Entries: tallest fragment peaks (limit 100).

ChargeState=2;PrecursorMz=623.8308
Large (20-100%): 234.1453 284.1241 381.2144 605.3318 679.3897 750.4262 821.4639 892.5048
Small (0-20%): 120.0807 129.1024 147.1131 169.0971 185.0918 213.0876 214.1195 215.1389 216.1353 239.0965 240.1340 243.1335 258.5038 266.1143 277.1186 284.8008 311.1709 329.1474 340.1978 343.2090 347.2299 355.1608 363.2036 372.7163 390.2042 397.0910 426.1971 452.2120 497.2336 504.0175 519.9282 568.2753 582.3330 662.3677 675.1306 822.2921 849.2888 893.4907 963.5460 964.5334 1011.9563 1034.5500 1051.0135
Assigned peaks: 169.0971 internal PA, 185.0918 a2, 213.0876 b2, 214.1195 internal AAA, 240.1340 internal PAA, 266.1143 b3-H2O, 284.1241 b3, 311.1709 internal PAAA, 340.1978 y7^2, 343.2090 y3, 355.1608 b4, 426.1971 b5, 497.2336 b6, 568.2753 b7, 582.3330 y6, 662.3677 y7-NH3, 679.3897 y7, 750.4262 y8, 821.4639 y9, 892.5048 y10, 963.5460 y11
Interpretation: DPAAAAAPPAAPAR, almost certain, 99%
Bonds covered: 8 of 13
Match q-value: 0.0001
Precursor neutral mass: 1245.647 Da
Order not shown by the fragments: D1-P2, P9-A11, P12-R14

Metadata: The study's record names Spodoptera frugiperda and Trichoplusia ni. Proteolysis: trypsin. Where isotope peaks gave a fragment's charge, it was converted to its singly charged m/z.